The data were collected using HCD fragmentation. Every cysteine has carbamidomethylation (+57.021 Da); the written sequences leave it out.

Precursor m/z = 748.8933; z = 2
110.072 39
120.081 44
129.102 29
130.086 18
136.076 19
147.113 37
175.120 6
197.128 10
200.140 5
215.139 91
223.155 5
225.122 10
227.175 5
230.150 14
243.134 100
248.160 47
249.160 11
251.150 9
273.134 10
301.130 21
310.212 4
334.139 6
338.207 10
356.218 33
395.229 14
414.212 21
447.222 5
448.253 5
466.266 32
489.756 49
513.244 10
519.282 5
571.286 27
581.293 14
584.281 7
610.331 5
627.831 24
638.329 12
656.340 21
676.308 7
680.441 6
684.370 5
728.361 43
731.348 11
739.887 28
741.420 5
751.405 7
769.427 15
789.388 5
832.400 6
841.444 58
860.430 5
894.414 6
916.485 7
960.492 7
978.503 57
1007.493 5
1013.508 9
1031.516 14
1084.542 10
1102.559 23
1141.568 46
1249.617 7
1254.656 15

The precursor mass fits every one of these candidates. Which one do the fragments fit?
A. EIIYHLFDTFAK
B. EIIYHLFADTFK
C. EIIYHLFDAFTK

C.

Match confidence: confident
Assigned peaks: 243.134 b2, 215.139 a2, 841.444 y7, 978.503 y8, 489.756 y8^2, 248.160 y2, 1141.568 y9, 120.081 imm F, 728.361 y6, 110.072 imm H, 147.113 y1, 356.218 b3, 466.266 y4, 129.102 y1-H2O, 739.887 precursor-H2O^2, 571.286 y9^2, 627.831 y10^2, 1102.559 b9, 301.130 internal YH, 414.212 internal IYH, 656.340 b5, 136.076 imm Y, 130.086 y1-NH3, 1254.656 y10, 769.427 b6, 1031.516 b8, 395.229 y3, 230.150 y2-H2O, 581.293 y5, 638.329 b5-H2O, 513.244 internal HLFD, 1084.542 b9-H2O, 225.122 b2-H2O, 338.207 b3-H2O, 273.134 internal YH-CO, 251.150 internal HL, 1013.508 b8-H2O, 1249.617 b10, 960.492 y8-H2O, 916.485 b7, 334.139 internal FDA, 227.175 internal II, 519.282 b4, 684.370 y11^2, 447.222 internal LFDA, 448.253 y4-H2O, 223.155 internal HL-CO